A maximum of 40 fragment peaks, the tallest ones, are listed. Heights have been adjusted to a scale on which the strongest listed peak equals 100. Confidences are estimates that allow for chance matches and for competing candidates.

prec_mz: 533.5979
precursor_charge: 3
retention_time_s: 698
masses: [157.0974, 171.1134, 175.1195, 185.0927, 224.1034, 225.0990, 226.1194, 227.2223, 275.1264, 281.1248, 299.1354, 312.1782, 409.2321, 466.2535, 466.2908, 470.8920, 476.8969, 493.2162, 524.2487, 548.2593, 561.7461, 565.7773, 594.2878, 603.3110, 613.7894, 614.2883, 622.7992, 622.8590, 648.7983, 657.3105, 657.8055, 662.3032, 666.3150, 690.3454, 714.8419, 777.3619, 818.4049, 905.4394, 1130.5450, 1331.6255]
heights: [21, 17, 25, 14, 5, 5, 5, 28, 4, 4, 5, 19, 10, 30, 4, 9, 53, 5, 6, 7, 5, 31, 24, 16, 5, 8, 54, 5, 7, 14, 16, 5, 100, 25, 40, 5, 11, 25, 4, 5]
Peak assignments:
157.0974 → PS-CO internal
171.1134 → b2
175.1195 → y1
185.0927 → PS internal
225.0990 → SH internal
226.1194 → PQ internal
299.1354 → PSGG internal
312.1782 → y2
409.2321 → y3
466.2535 → y4
476.8969 → y14^3+
524.2487 → PSGGPQ internal
565.7773 → y10^2+
594.2878 → y11^2+
603.3110 → y5
613.7894 → y12-H2O^2+
614.2883 → y12-NH3^2+
622.7992 → y12^2+
657.3105 → y13-H2O^2+
657.8055 → y13-NH3^2+
666.3150 → y13^2+
690.3454 → y6
714.8419 → y14^2+
818.4049 → y7
905.4394 → y8
1130.5450 → y10
1331.6255 → y13
Shortlist:
1. VAPSGGPQSQSHGPHR (high, 99%)
PTMs: none
Elemental formula: C66H103N25O22
Precursor mass error: +0.6 ppm
Matched intensity: 86%
Bond coverage: 13 of 15
Taxon: Danio rerio
Specificity: one end was not made by the enzyme
Order not shown by the fragments: V1-A2, P7-Q8

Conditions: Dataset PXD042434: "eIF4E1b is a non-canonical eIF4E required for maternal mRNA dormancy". The specimen is from Danio rerio. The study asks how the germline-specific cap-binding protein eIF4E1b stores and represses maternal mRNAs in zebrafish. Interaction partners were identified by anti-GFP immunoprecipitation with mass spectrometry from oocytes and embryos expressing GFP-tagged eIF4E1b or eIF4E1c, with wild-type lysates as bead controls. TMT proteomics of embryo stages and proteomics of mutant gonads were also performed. Enzyme used for proteolysis: trypsin. For these spectra the fragmentation method was HCD.